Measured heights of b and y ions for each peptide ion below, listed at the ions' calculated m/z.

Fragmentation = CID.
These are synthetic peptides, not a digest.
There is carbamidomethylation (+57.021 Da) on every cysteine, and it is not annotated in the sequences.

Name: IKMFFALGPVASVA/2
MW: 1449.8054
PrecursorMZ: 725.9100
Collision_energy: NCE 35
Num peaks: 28
242.186 4 b2
276.155 3 y3
347.193 3 y4
373.227 3 b3
426.246 5 b7++
446.261 2 y5
454.757 2 b8++
503.283 2 b9++
520.295 12 b4
543.314 13 y6
552.817 9 b10++
600.335 69 y7
631.852 15 b12++
667.364 75 b5
669.368 19 y13++
681.386 98 b13++
713.419 23 y8
738.401 27 b6
784.456 38 y9
851.485 100 b7
908.506 20 b8
931.525 16 y10
1005.559 2 b9
1078.593 3 y11
1104.627 15 b10
1175.665 21 b11
1209.634 8 y12
1262.697 16 b12

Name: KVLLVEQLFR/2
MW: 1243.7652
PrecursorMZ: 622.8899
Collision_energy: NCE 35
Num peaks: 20
228.171 5 b2
322.187 13 y2
341.255 10 b3
435.271 9 y3
452.766 1 y7++
454.339 19 b4
509.308 1 y8++
535.834 2 b9++
553.407 25 b5
558.842 1 y9++
563.330 28 y4
682.450 11 b6
692.373 77 y5
791.441 93 y6
810.508 4 b7
904.525 71 y7
923.592 13 b8
1017.609 100 y8
1070.661 9 b9
1116.678 53 y9

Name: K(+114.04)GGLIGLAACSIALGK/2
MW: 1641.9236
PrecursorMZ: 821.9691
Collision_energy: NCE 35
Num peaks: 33
300.167 4 b2
317.218 6 y3
357.188 4 b3
388.255 10 y4
410.223 1 y8++
470.272 19 b4
501.340 3 y5
502.284 1 y10++
528.287 2 b10++
530.795 1 y11++
583.356 50 b5
587.337 1 y12++
588.372 8 y6
628.345 1 b12++
640.378 10 b6
663.864 1 b13++
720.406 2 b14++
748.402 16 y7
753.462 26 b7
890.476 41 y9
895.536 9 b9
1003.560 13 y10
1055.567 5 b10
1060.582 100 y11
1142.599 3 b11
1173.666 37 y12
1255.683 7 b12
1286.750 4 y13
1326.720 8 b13
1343.771 9 y14
1400.793 2 y15
1439.804 13 b14
1496.825 2 b15

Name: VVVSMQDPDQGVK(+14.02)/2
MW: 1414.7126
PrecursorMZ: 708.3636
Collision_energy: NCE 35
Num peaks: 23
260.197 1 y2
298.213 9 b3
317.218 5 y3
385.245 5 b4
445.277 10 y4
450.725 3 y8++
516.285 23 b5
560.304 14 y5
609.295 100 y11++
644.344 32 b6
657.357 68 y6
658.829 7 y12++
759.371 40 b7
772.384 72 y7
856.423 1 b8
900.442 69 y8
971.450 5 b9
1031.483 22 y9
1099.509 6 b10
1118.515 59 y10
1156.530 1 b11
1217.583 15 y11
1255.599 20 b12

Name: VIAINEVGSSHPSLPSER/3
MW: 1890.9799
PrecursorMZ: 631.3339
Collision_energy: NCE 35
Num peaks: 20
213.160 10 b2
284.197 7 b3
393.211 1 y7++
397.281 4 b4
461.741 2 y8++
488.246 2 y4
505.257 2 y9++
511.324 1 b5
548.773 7 y10++
554.293 2 b11++
577.283 19 y11++
601.330 1 y5
691.339 11 y13++
739.435 4 b7
748.360 67 y14++
785.415 7 y7
796.456 2 b8
804.902 42 y15++
840.421 100 y16++
896.963 6 y17++

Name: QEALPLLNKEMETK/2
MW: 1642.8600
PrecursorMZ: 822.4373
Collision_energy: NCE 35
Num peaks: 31
248.160 5 y2
258.108 5 b2
329.146 12 b3
377.203 2 y3
442.230 8 b4
496.758 3 y8++
508.244 8 y4
539.282 1 b5
553.300 3 y9++
568.819 3 b10++
601.826 26 y10++
634.339 5 b11++
637.286 7 y5
652.366 7 b6
658.368 11 y11++
693.887 29 y12++
698.861 10 b12++
749.385 10 b13++
758.408 21 y13++
765.451 13 b7
879.424 16 y7
992.508 12 y8
1007.588 2 b9
1105.592 5 y9
1136.631 3 b10
1202.645 100 y10
1267.672 3 b11
1315.729 5 y11
1386.766 8 y12
1396.714 6 b12
1497.762 1 b13

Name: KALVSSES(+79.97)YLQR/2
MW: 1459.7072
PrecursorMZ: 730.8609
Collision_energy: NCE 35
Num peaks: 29
303.178 16 y2
313.223 12 b3
358.203 5 b7++
412.292 62 b4
416.262 24 y3
438.187 4 y6++
441.702 5 b8++
481.703 10 y7++
499.324 19 b5
523.234 3 b9++
525.219 19 y8++
574.753 8 y9++
579.325 46 y4
586.356 11 b6
631.295 12 y10++
643.805 4 b11++
666.813 52 y11++
715.398 37 b7
746.323 14 y5
875.366 5 y6
882.397 4 b8
962.398 18 y7
1045.460 5 b9
1049.430 100 y8
1148.498 25 y9
1158.544 12 b10
1261.582 25 y10
1286.603 16 b11
1332.620 12 y11

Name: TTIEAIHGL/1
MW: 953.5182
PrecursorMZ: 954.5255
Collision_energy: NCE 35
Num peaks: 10
326.182 42 y3
439.266 11 y4
445.229 2 b4
510.303 12 y5
516.266 9 b5
629.350 14 b6
639.346 10 y6
752.430 7 y7
766.409 100 b7
823.431 59 b8

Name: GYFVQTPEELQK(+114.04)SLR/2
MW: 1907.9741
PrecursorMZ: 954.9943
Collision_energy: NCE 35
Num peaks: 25
368.160 13 b3
375.235 7 y3
467.229 6 b4
595.287 3 b5
607.330 5 y9++
617.373 9 y4
657.854 5 y10++
696.335 10 b6
721.884 2 y11++
745.432 10 y5
771.418 8 y12++
844.952 4 y13++
858.516 9 y6
922.430 1 b8
987.558 6 y7
1051.473 1 b9
1116.601 3 y8
1164.557 2 b10
1213.654 100 y9
1292.616 1 b11
1314.701 39 y10
1442.760 13 y11
1534.754 3 b12
1541.828 1 y12
1734.870 1 b14